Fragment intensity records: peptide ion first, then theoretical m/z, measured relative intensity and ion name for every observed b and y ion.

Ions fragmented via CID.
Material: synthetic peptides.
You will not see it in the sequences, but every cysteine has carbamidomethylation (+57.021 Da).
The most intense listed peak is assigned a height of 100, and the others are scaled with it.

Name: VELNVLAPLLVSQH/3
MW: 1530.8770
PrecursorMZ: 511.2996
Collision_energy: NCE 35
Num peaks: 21
156.08 2 y1
229.12 6 b2
284.14 5 y2
292.16 2 y5++
348.71 1 y6++
371.17 10 y3
397.23 51 y7++
432.75 17 y8++
456.25 3 b4
470.24 14 y4
489.29 100 y9++
555.31 4 b5
583.32 7 y5
652.39 3 y12++
668.40 6 b6
696.40 1 y6
739.43 10 b7
793.46 11 y7
864.49 2 y8
949.57 4 b9
1062.66 1 b10

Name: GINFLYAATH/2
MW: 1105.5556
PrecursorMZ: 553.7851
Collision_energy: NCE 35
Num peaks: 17
171.11 4 b2
257.12 9 y2
285.16 14 b3
328.16 20 y3
399.20 38 y4
432.22 27 b4
468.73 42 y8++
525.27 10 y9++
545.31 37 b5
562.26 100 y5
675.35 60 y6
708.37 30 b6
779.41 22 b7
822.41 28 y7
850.45 11 b8
936.46 38 y8
951.49 4 b9

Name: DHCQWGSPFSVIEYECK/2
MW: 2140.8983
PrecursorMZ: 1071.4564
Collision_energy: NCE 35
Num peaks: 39
413.12 11 b3
436.19 4 y3
541.18 24 b4
558.22 4 b9++
587.78 2 y9++
599.25 38 y4
601.74 2 b10++
636.30 4 y10++
651.27 2 b11++
708.33 2 y12++
727.26 29 b5
728.29 33 y5
772.34 5 b13++
784.28 18 b6
801.37 4 y13++
841.38 36 y6
853.87 40 b14++
871.32 38 b7
918.39 5 b15++
940.44 25 y7
945.41 15 y15++
968.37 11 b8
998.40 15 b16++
1013.94 62 y16++
1027.48 51 y8
1115.44 15 b9
1174.54 4 y9
1202.47 5 b10
1271.60 96 y10
1301.54 29 b11
1358.63 27 y11
1414.62 36 b12
1415.65 100 y12
1543.66 24 b13
1601.73 38 y13
1706.73 13 b14
1729.79 11 y14
1835.77 15 b15
1889.82 13 y15

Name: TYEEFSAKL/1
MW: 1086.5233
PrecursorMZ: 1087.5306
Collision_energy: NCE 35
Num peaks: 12
331.23 11 y3
394.16 27 b3
418.27 59 y4
523.20 75 b4
565.33 100 y5
670.27 39 b5
694.38 86 y6
757.30 52 b6
823.42 55 y7
828.34 98 b7
956.44 45 b8
986.48 9 y8

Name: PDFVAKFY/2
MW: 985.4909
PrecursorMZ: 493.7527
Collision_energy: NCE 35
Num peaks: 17
182.08 21 y1
213.09 64 b2
314.18 2 y5++
329.15 55 y2
329.68 8 b6++
360.16 50 b3
387.71 1 y6++
403.22 38 b7++
457.24 23 y3
459.22 30 b4
528.28 74 y4
530.26 27 b5
627.35 45 y5
658.36 35 b6
774.42 100 y6
805.42 28 b7
889.45 27 y7

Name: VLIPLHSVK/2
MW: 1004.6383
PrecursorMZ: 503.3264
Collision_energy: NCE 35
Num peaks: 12
213.16 31 b2
326.24 10 b3
333.21 1 y3
340.71 6 y6++
397.25 33 y7++
453.79 4 y8++
470.27 1 y4
583.36 1 y5
673.44 1 b6
680.41 100 y6
793.49 22 y7
859.54 1 b8

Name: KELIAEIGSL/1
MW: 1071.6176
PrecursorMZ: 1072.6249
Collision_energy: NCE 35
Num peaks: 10
371.23 6 b3
484.31 12 b4
555.35 17 b5
589.32 3 y6
684.39 46 b6
702.40 2 y7
797.48 100 b7
815.49 4 y8
854.50 38 b8
941.53 62 b9

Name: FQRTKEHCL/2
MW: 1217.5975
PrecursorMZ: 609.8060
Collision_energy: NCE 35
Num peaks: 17
267.15 2 b4++
276.13 3 b2
292.13 21 y2
429.19 20 y3
432.24 8 b3
464.24 39 b7++
472.24 6 y7++
533.28 4 b4
536.27 7 y8++
544.26 100 b8++
558.23 6 y4
661.38 19 b5
686.33 2 y5
787.38 6 y6
790.42 23 b6
927.48 36 b7
943.48 4 y7

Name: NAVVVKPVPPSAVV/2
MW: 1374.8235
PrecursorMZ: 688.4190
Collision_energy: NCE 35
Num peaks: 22
217.15 2 y2
285.16 19 b3
384.22 18 b4
452.78 4 b9++
472.28 1 y5
483.29 20 b5
544.83 2 b11++
569.33 63 y6
580.35 45 b12++
595.88 5 y12++
611.39 4 b6
629.88 100 b13++
631.40 3 y13++
765.45 13 y8
807.51 63 b8
893.55 19 y9
904.56 2 b9
992.61 22 y10
1088.65 4 b11
1091.68 26 y11
1159.68 11 b12
1190.75 3 y12

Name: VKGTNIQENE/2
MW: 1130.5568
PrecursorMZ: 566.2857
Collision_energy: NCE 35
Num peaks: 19
228.17 24 b2
262.10 30 y2
371.22 3 b7++
386.24 18 b4
391.15 21 y3
435.74 9 b8++
492.76 70 b9++
500.28 27 b5
516.75 12 y9++
519.20 91 y4
613.37 100 b6
632.29 18 y5
741.43 73 b7
746.33 12 y6
847.38 9 y7
870.47 58 b8
904.40 48 y8
984.51 21 b9
1032.50 9 y9

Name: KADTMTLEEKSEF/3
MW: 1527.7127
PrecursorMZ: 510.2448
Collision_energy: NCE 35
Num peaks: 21
166.09 13 y1
324.65 3 b6++
381.20 8 b7++
382.16 2 y3
384.67 9 y6++
416.21 2 b4
441.22 17 y7++
445.72 21 b8++
491.74 6 y8++
547.25 8 b5
574.29 4 b10++
617.80 4 b11++
639.30 28 y5
648.30 20 b6
665.30 1 y11++
682.32 100 b12++
700.82 4 y12++
761.39 13 b7
768.34 33 y6
881.43 3 y7
890.43 2 b8

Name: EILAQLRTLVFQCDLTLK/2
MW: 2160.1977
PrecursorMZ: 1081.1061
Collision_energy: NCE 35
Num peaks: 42
356.22 2 b3
361.24 7 y3
427.26 2 b4
474.33 22 y4
555.31 2 b5
569.35 1 b10++
589.36 5 y5
618.84 2 y10++
668.40 3 b6
706.92 1 b12++
747.41 7 y12++
749.39 14 y6
786.93 2 b13++
803.95 4 y13++
824.50 14 b7
844.45 4 b14++
867.98 4 y14++
877.44 11 y7
900.99 2 b15++
903.50 9 y15++
925.55 10 b8
951.51 8 b16++
960.04 10 y16++
1008.05 6 b17++
1016.58 26 y17++
1024.51 49 y8
1038.63 39 b9
1123.58 15 y9
1137.70 100 b10
1236.67 6 y10
1284.77 50 b11
1337.71 9 y11
1412.83 38 b12
1493.81 7 y12
1572.86 10 b13
1606.90 4 y13
1687.88 48 b14
1734.96 2 y14
1800.97 19 b15
1805.99 2 y15
1902.02 11 b16
1919.08 2 y16

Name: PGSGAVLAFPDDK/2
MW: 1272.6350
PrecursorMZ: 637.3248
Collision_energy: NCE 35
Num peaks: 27
242.11 6 b3
262.14 34 y2
299.14 6 b4
370.17 16 b5
377.17 6 y3
403.21 3 y7++
452.74 4 y8++
469.24 39 b6
474.22 100 y4
488.26 5 y9++
516.77 5 y10++
560.29 8 y11++
582.32 37 b7
588.80 18 y12++
621.29 98 y5
653.36 39 b8
692.33 77 y6
800.43 63 b9
805.41 98 y7
897.48 7 b10
904.48 42 y8
975.51 9 y9
1012.51 54 b11
1032.54 17 y10
1119.57 17 y11
1127.54 22 b12
1176.59 12 y12

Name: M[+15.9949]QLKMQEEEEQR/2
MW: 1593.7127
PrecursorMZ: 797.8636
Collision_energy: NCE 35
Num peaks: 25
276.10 11 b2
303.18 16 y2
389.19 30 b3
432.22 14 y3
453.21 3 b7++
517.28 7 b4
539.73 2 y8++
561.26 21 y4
603.77 14 y9++
646.78 2 b10++
648.32 14 b5
660.32 24 y10++
690.31 24 y5
724.35 3 y11++
776.38 12 b6
819.35 27 y6
905.42 10 b7
947.41 38 y7
1034.46 8 b8
1078.45 100 y8
1163.51 8 b9
1206.54 43 y9
1292.55 15 b10
1319.63 20 y10
1420.61 5 b11